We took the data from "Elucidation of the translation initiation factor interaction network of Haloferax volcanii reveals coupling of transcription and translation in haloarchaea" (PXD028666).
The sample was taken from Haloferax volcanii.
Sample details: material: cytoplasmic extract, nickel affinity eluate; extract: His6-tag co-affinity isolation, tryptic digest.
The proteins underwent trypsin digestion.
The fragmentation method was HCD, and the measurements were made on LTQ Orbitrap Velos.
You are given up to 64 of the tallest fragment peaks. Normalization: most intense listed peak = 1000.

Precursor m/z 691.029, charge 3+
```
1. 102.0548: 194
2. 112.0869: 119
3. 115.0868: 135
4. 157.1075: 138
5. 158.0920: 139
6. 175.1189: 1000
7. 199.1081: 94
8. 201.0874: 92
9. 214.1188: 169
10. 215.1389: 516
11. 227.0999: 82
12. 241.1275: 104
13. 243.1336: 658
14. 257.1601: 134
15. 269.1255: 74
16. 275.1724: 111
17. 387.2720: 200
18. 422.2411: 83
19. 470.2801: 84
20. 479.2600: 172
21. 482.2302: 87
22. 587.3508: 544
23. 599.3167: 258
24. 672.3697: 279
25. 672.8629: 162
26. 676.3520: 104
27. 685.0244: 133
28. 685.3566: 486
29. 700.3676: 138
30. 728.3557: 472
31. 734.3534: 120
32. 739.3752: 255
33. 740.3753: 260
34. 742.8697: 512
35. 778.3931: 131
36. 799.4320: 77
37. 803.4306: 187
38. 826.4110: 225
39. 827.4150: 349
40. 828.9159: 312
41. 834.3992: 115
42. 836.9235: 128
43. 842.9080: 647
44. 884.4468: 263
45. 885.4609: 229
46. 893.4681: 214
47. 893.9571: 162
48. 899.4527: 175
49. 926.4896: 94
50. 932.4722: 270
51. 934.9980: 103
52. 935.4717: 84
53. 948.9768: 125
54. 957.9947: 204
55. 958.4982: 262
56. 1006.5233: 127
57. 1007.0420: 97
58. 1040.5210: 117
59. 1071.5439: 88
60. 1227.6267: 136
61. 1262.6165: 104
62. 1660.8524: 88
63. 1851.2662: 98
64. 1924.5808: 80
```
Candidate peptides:
#1 RELAEEVGVRETDAELVR - 0.99
PTMs: none; Intensity explained: 72%; Bonds covered: 16 of 17; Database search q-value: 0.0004; Neutral mass: 2070.065 Da; Residues whose order the peaks leave open: V9-R10
Peaks accounted for: y1+ (175.12), y3+ (387.27), y5+ (587.35), y7+ (803.43), y8+ (932.47), y12++ (672.37), y15++ (836.92), y16++ (893.47), y17++ (957.99), b4+ (470.28), b5+ (599.32), b6+ (728.36), b7+ (827.42), b8+ (884.45), b12++ (685.36), b13++ (742.87), b14++ (778.39), b15++ (842.91), b16++ (899.45), b17++ (948.98), y1-H2O+ (157.11), y1-NH3+ (158.09), y2-NH3+ (257.16), y9-NH3+ (1071.54), y11-NH3+ (1227.63), b2-NH3+ (269.13), b12-H2O++ (676.35), b13-NH3++ (734.35), b15-NH3++ (834.40), a7+ (799.43), prec-H2O+++ (685.02), internal-AE (201.09), internal-EL-CO (215.14), internal-EL (243.13), imm E (102.05), imm R-NH3 (112.09), y17++ iso1 (958.50)